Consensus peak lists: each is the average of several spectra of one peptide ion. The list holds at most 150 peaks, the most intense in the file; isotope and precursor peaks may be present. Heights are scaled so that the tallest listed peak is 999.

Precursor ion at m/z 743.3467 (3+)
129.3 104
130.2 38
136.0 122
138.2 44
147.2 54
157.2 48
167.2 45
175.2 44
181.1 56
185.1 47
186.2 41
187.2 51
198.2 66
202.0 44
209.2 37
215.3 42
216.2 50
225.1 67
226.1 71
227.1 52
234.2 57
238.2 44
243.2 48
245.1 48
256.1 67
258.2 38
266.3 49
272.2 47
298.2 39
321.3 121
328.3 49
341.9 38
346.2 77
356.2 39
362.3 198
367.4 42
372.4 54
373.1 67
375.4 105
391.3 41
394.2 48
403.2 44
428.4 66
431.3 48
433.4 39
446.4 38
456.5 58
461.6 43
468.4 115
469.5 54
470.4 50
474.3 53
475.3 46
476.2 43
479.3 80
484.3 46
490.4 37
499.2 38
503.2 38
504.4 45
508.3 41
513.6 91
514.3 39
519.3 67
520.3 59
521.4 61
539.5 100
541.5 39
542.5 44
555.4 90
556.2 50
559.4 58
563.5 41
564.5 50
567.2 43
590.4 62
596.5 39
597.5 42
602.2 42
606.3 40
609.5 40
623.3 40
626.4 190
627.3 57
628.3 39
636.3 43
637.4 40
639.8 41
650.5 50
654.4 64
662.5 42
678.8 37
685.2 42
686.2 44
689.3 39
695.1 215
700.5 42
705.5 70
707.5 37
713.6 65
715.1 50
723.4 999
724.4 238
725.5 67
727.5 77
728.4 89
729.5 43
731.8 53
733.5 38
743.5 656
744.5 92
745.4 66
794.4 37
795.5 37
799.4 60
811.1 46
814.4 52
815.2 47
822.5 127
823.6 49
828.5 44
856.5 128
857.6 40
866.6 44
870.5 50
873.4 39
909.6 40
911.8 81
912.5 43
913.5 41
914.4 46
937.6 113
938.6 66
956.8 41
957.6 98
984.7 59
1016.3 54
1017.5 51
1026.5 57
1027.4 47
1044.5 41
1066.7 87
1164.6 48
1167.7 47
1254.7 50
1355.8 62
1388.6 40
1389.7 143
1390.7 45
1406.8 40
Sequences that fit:
  QNFFAHQTSTEDVPSAFSSK (0.99)
Formula: C98H142N26O34; Theoretical neutral mass: 2227.0182 Da; Explained intensity: 37%; Residues whose order the peaks leave open: Q1-N2, F3-Q7
Annotation: y(7) at 723.4 | y(7) iso1 at 724.4 | b(12)-H2O^2 or y(19)-H2O^3 at 695.1 | a(3) or y(7)^2 at 362.3 | y(6) at 626.4 | b(12)-NH3 at 1389.7 | b(7)-NH3 at 856.5 | y(8) at 822.5 | y(3) at 321.3 | y(4) at 468.4 | y(9) at 937.6 | y(1)-H2O at 129.3 | y(5) at 539.5 | b(8)-NH3 at 957.6 | b(6)-NH3 at 728.4 | y(10) at 1066.7 | b(6)-H2O at 727.5 | y(9) iso1 at 938.6 | y(13) at 1355.8 | y(5)-H2O at 521.4 | y(6) iso1 at 627.3 | y(2) at 234.2 | y(1) at 147.2 | y(12) at 1254.7 | y(8) iso1 at 823.6 | b(2) at 243.2 | y(11) at 1167.7 | b(12)-NH3 iso1 at 1390.7 | b(6)-NH3 iso1 at 729.5 | a(2) at 215.3 | b(12) at 1406.8 | b(7)-NH3 iso1 at 857.6

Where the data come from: Source organism: Zea mays. Peptides were fragmented with HCD. The fragment scans are low resolution (about ±0.5 m/z).